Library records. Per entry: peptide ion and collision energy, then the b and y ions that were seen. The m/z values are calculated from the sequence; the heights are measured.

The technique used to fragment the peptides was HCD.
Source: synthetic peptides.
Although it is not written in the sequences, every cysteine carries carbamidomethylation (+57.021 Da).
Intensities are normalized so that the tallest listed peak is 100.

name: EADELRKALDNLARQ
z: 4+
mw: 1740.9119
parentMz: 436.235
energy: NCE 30
mz_array: [147.08, 187.61, 244.15, 303.18, 374.21, 433.26, 476.28, 487.30, 514.62, 532.62, 538.30, 571.30, 601.34, 716.37]
intensity_array: [5, 1, 4, 28, 100, 2, 2, 13, 8, 2, 5, 2, 3, 2]
assignment: ["y1", "y3++", "y4++", "y2", "y3", "y11+++", "y12+++", "y4", "y13+++", "b14+++", "y14+++", "b10++", "y5", "y6"]

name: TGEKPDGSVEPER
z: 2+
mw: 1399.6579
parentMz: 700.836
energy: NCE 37
mz_array: [159.08, 175.12, 288.12, 401.21, 493.23, 530.26, 557.28, 629.33, 716.36, 773.38, 888.41, 985.46]
intensity_array: [13, 9, 6, 21, 3, 4, 5, 4, 3, 34, 12, 100]
assignment: ["b2", "y1", "b3", "y3", "y9++", "y4", "y10++", "y5", "y6", "y7", "y8", "y9"]

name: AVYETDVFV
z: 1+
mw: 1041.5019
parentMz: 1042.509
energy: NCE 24
mz_array: [265.15, 334.18, 463.22, 564.27, 580.30, 679.29, 778.36, 872.40, 925.43]
intensity_array: [4, 4, 12, 12, 5, 72, 100, 8, 40]
assignment: ["y2", "b3", "b4", "b5", "y5", "b6", "b7", "y7", "b8"]

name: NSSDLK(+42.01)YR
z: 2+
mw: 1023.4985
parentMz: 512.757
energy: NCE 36
mz_array: [175.12, 202.08, 289.11, 311.19, 338.18, 404.14, 508.29, 621.37, 736.40, 823.43, 910.46]
intensity_array: [36, 25, 2, 3, 58, 1, 84, 100, 94, 72, 27]
assignment: ["y1", "b2", "b3", "y4++", "y2", "b4", "y3", "y4", "y5", "y6", "y7"]

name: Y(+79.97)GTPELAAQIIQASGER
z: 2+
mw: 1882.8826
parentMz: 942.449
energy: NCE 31
mz_array: [175.12, 301.06, 304.16, 361.18, 402.11, 448.22, 519.25, 628.20, 628.85, 647.31, 693.37, 741.29, 741.90, 760.39, 792.42, 812.32, 873.48, 883.36, 1001.54, 1011.42, 1072.57, 1124.50, 1143.61, 1256.70, 1385.74, 1482.79]
intensity_array: [12, 8, 2, 15, 26, 28, 42, 11, 2, 60, 2, 9, 47, 80, 2, 9, 53, 6, 61, 5, 100, 5, 94, 42, 11, 16]
assignment: ["y1", "b2", "y2", "y3", "b3", "y4", "y5", "b5", "y12++", "y6", "y13++", "b6", "y14++", "y7", "y15++", "b7", "y8", "b8", "y9", "b9", "y10", "b10", "y11", "y12", "y13", "y14"]